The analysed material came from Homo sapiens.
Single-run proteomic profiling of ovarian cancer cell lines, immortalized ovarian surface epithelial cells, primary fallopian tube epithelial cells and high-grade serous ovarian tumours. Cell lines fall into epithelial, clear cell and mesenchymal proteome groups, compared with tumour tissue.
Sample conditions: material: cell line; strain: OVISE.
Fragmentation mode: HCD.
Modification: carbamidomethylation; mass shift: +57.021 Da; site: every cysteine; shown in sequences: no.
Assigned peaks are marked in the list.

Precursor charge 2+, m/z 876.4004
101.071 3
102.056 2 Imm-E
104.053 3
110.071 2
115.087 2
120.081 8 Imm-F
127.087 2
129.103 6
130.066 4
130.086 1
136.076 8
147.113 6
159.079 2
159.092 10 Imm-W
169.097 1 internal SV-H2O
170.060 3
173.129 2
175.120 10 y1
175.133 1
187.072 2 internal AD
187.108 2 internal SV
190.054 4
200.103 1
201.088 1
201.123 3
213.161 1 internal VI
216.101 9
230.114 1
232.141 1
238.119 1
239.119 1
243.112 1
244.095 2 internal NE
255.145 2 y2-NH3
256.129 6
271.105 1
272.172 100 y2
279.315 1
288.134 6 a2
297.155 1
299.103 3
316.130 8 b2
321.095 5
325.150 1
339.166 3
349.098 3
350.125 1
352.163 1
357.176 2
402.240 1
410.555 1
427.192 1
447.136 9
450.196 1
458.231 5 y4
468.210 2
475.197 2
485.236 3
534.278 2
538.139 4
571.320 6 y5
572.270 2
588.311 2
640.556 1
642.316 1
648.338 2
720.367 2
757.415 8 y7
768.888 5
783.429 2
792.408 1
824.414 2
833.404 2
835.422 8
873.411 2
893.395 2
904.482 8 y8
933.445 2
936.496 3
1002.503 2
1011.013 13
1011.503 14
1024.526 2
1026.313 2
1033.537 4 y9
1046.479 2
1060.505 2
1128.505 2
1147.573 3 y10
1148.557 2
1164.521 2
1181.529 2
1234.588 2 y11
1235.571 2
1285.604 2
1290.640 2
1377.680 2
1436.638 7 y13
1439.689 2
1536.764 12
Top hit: WESDSNEFSVIADPR, probability 0.99
Modified residues: none
Elemental formula: C76H110N20O28
Backbone bonds with an ion: 10 of 14
Precursor neutral mass: 1750.786 Da
Order not fixed by the main ion series: W1-E2, S3-D4, S9-V10, A12-D13